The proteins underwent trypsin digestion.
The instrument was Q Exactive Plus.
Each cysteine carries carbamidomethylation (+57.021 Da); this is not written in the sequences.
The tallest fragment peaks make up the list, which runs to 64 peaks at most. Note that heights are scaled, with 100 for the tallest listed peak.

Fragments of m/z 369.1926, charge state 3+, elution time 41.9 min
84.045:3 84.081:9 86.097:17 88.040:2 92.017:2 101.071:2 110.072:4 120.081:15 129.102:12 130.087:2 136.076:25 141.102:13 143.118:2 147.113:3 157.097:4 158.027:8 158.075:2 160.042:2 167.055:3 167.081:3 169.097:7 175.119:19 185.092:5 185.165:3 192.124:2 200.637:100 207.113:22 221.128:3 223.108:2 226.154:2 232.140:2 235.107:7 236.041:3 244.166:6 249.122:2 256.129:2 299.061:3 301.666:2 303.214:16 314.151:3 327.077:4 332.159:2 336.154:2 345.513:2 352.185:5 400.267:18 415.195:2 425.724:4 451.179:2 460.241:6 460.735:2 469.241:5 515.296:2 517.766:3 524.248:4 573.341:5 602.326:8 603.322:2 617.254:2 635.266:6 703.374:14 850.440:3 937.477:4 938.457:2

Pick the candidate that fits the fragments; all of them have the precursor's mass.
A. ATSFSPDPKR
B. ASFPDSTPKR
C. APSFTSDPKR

C; APSFTSDPKR. Per candidate, the matched b and y ions number 6 for A, 7 for B and 16 for C.

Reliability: high
Annotation: imm(K-NH3) (84.081), imm(D) (88.040), imm(F) (120.081), a2 (141.102), int PS-CO (157.097), int PS-H2O (167.081), b2 (169.097), y1 (175.119), int PS (185.092), y3-NH3(2+) (192.124), y3(2+) (200.637), int SF-CO (207.113), int FT-CO (221.128), int PK (226.154), int SF (235.107), int FT (249.122), b3 (256.129), y5(2+) (301.666), y2 (303.214), int PSF-H2O (314.151), int PSF (332.159), int SFT (336.154), y9(3+) (345.513), y6(2+) (352.185), y3 (400.267), y7(2+) (425.724), y8-H2O(2+) (460.241), y8(2+) (469.241), y4 (515.296), y9(2+) (517.766), y5 (602.326), int PSFTSD (635.266), y6 (703.374), y7 (850.440), y8 (937.477)